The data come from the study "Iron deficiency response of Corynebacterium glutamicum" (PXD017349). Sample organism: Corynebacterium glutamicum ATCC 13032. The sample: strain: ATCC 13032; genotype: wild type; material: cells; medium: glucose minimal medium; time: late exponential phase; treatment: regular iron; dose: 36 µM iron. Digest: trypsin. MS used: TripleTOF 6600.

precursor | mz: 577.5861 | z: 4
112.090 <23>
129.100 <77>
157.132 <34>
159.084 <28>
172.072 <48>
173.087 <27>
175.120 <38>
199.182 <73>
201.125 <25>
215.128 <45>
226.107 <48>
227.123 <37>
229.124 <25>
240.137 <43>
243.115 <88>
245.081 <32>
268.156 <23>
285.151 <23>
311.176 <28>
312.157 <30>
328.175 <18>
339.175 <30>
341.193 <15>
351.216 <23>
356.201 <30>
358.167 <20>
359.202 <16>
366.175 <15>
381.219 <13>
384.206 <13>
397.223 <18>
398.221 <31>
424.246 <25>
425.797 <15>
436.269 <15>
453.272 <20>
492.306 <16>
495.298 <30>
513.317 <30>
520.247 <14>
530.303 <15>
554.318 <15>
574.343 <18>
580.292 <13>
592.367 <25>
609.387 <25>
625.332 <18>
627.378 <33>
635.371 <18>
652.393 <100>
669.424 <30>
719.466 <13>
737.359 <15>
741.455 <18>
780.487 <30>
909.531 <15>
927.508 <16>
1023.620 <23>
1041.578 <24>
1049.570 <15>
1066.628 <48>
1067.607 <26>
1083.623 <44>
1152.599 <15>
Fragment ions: 175.120: y1 +R | 669.424: y5 | 1083.623: y9 | 741.455: y13++ | 652.393: y5-NH3 | 780.487: y6-NH3 | 1066.628: y9-NH3 | 381.219: b4-NH3 | 199.182: a2
Top candidate: LINGAIEDLTAITGQKPQLRR
Match probability: 0.60
Other candidates: none
Measured neutral mass: 2306.315 Da